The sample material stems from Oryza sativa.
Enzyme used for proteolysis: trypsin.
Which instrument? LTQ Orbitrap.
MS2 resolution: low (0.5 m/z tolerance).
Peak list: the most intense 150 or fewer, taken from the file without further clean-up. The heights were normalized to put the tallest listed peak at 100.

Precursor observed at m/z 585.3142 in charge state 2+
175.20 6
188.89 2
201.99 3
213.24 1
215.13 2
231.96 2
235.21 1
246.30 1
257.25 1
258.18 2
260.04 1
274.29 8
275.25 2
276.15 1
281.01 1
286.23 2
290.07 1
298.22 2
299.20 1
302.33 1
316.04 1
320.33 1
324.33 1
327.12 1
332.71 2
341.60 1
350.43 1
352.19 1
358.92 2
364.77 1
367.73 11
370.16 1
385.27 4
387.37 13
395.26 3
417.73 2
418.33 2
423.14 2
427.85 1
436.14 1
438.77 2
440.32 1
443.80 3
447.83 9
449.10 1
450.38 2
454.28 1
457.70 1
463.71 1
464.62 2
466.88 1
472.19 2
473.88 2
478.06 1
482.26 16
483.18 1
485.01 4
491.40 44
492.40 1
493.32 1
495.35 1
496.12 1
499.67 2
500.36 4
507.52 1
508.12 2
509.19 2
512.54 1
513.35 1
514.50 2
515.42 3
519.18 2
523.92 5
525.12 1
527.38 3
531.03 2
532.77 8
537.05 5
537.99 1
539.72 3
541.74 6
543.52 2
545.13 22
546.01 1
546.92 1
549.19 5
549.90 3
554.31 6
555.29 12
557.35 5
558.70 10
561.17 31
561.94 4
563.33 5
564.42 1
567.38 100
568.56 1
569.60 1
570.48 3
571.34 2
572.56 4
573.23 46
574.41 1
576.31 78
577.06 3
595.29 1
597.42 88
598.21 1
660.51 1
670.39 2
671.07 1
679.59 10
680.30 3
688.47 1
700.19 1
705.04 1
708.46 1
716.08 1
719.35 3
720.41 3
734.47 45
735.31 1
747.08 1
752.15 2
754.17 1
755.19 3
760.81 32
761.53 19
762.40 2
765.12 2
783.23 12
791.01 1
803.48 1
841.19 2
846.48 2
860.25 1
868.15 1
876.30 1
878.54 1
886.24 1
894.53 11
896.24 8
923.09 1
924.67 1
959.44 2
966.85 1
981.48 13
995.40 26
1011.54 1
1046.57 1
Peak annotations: y1 +R 175.20, y2 +V 274.29, y3 +L 387.37, y4 +I 500.36, y5 +P 597.42, y6 +H 734.47, y6^2 367.73, y7 +C[Carbamidomethyl] 894.53, y7^2 447.83, y8 +S 981.48, y8^2 491.40, b5 573.23, b6 +P 670.39, b7 +I 783.23, b9 +LV 995.40, y9-H2O^2 532.77, b3-H2O 258.18, b5-H2O 555.29, a5 545.13, y4-H2O or y8-H2O^2 482.26, precursor-H2O^2 576.31, b5 M+1 574.41, y6 M+1 735.31
Likeliest peptide: STSC[Carbamidomethyl]HPILVR
Estimated probability: 99%
Modified residues: carbamidomethylation on C4; Theoretical neutral mass: 1168.6023 Da; Mass error: +9.9 ppm; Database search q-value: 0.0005; Precursor neutral mass: 1168.614 Da